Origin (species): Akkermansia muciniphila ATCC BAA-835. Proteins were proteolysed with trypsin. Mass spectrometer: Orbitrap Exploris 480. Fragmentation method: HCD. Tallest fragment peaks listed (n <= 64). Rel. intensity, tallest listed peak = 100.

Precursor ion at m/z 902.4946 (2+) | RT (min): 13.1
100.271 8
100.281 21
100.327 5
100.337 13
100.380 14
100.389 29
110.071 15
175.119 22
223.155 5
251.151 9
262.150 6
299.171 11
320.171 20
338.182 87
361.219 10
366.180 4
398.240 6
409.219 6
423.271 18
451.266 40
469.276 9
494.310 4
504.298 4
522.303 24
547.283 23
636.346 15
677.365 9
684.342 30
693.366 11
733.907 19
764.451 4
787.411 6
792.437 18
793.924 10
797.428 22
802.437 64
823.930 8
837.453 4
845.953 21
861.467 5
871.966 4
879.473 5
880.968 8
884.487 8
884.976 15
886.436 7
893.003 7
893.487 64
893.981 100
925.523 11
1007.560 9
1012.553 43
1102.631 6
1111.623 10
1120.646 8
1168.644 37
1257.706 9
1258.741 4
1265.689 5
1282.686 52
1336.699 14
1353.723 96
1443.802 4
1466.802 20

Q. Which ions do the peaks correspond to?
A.
| m/z | ion |
|---|---|
| 175.119 | y1 |
| 262.150 | y2 |
| 361.219 | y3 |
| 547.283 | y5 |
| 684.342 | y6 |
| 797.428 | y7 |
| 925.523 | y8 |
| 1012.553 | y9 |
| 1111.623 | y10 |
| 1168.644 | y11 |
| 1282.686 | y12 |
| 1353.723 | y13 |
| 677.365 | y13²⁺ |
| 1466.802 | y14 |
| 733.907 | y14²⁺ |
| 802.437 | y15²⁺ |
| 845.953 | y16²⁺ |
| 338.182 | b3 |
| 451.266 | b4 |
| 522.303 | b5 |
| 636.346 | b6 |
| 693.366 | b7 |
| 792.437 | b8 |
| 879.473 | b9 |
| 1007.560 | b10 |
| 1120.646 | b11 |
| 1257.706 | b12 |
| 1336.699 | y13-NH3 |
| 793.924 | y15-NH3²⁺ |
| 320.171 | b3-H2O |
| 1102.631 | b11-H2O |
| 423.271 | a4 |
| 494.310 | a5 |
| 893.487 | prec-H2O²⁺ |
| 893.981 | prec-NH3²⁺ |
| 223.155 | HI-CO internal |
| 251.151 | HI internal |
| 299.171 | IAN internal |
| 409.219 | SHIA internal |
| 110.071 | immonium H |

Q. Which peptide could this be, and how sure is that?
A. LSHIANGVSKLHGEVSR
Match confidence: 99%

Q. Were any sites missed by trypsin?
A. n = 1; after K10.

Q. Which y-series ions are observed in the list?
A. y1, y2, y3, y5, y6, y7, y8, y9, y10, y11, y12, y13, y14, y15 and y16.

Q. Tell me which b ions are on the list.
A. b3, b4, b5, b6, b7, b8, b9, b10, b11 and b12.